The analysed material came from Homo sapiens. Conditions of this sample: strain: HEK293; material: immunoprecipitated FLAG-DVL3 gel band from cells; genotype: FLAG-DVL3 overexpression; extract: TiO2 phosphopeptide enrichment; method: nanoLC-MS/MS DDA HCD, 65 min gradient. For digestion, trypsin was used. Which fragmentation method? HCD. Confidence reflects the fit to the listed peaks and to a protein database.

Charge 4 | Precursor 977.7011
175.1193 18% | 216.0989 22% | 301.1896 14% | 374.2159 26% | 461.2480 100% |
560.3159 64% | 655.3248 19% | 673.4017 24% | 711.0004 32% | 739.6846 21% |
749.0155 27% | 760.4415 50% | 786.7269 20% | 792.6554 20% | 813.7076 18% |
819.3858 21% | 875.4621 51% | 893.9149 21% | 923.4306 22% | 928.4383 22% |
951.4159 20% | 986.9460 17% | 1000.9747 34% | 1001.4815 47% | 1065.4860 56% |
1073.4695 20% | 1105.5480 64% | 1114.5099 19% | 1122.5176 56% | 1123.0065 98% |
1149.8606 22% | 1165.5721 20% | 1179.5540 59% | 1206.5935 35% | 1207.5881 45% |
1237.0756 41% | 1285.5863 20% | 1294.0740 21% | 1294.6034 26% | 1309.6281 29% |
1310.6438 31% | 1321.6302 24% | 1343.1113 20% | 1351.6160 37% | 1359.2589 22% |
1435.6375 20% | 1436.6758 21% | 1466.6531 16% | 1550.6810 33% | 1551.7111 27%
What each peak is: 175.1193 = y1, 216.0989 = b3, 374.2159 = y3, 461.2480 = y4, 560.3159 = y5, 655.3248 = b13²⁺, 673.4017 = y6, 760.4415 = y7, 875.4621 = y8, 928.4383 = b20-NH3²⁺, 1000.9747 = b21²⁺, 1001.4815 = b21²⁺+i, 1065.4860 = b22²⁺, 1105.5480 = y10, 1122.5176 = b23²⁺, 1206.5935 = y11, 1207.5881 = y11+i, 1309.6281 = b13, 1321.6302 = y12, 1550.6810 = y14
Proposed peptide: TGGIGDSRPPSFHPHAGGGSQENLDNDTETDSLVSAQR at M+1 (likely)
Observed mass: 3906.775 Da (M+1 peak)